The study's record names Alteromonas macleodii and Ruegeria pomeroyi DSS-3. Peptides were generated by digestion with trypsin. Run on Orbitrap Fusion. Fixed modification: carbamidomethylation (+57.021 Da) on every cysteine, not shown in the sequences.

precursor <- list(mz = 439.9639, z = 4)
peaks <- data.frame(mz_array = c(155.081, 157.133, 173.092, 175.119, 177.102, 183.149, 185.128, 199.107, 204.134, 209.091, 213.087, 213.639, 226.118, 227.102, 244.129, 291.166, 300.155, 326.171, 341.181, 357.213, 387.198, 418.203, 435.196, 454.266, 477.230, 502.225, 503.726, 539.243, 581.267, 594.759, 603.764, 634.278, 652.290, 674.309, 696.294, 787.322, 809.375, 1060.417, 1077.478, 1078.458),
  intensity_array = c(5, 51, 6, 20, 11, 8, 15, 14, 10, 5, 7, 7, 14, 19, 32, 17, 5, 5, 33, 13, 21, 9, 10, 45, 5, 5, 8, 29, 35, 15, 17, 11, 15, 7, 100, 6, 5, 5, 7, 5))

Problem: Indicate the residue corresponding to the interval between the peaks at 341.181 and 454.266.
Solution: The difference is 113.085, which corresponds to leucine or isoleucine (L/I), residue mass 113.084.

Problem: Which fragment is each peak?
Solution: 204.134 = y2 | 291.166 = y3 | 477.230 = y5 | 503.726 = y9^2+ | 1077.478 = y10 | 539.243 = y10^2+ | 603.764 = y11^2+ | 652.290 = y12^2+ | 435.196 = y12^3+ | 244.129 = b2 | 341.181 = b3 | 454.266 = b4 | 594.759 = y11-18^2+ | 226.118 = b2-18 | 227.102 = b2-17 | 213.087 = DP internal | 326.171 = DPL internal

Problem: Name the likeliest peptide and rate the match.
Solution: KDPLPEAEERDGESGK (prob. 99%)
Probable co-eluting peptide: ALDYQDR, 2+, precursor 440.71. Ions: 175.119 = y1 | 185.128 = b2 | 300.155 = b3 | 418.203 = y3 | 581.267 = y4 | 696.294 = y5 | 809.375 = y6